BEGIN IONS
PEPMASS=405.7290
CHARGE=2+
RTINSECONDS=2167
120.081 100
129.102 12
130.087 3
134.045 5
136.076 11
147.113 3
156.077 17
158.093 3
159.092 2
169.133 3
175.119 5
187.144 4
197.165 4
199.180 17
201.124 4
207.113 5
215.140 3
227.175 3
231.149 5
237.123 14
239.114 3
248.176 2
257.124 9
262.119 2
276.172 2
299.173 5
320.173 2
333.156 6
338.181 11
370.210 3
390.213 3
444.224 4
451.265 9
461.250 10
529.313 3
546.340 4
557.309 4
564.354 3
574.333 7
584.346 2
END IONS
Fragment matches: [(120.081, "Imm-F"), (237.123, "y2"), (248.176, "a2"), (262.119, "int. FN"), (276.172, "b2"), (299.173, "int. NAL"), (333.156, "int. FNA"), (390.213, "b3"), (444.224, "b4-NH3"), (461.250, "b4"), (546.340, "a5"), (557.309, "b5-NH3"), (574.333, "b5")]
Interpretation: KFNALFA, 85%
Formula: C40H59N9O9
Monoisotopic mass: 809.4436 Da
Explained intensity: 52%
Bonds covered: 4 of 6
Measured neutral mass: 809.443 Da
Cleavage: one end was not made by the enzyme

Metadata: The sample material stems from Mus musculus. Sample details: material: kidney mitochondrial membranes; genotype: wild type; health: healthy; time: age 4-5 weeks. The protein sample was treated with trypsin for digestion. The instrument was Q Exactive HF, and the fragmentation method was HCD.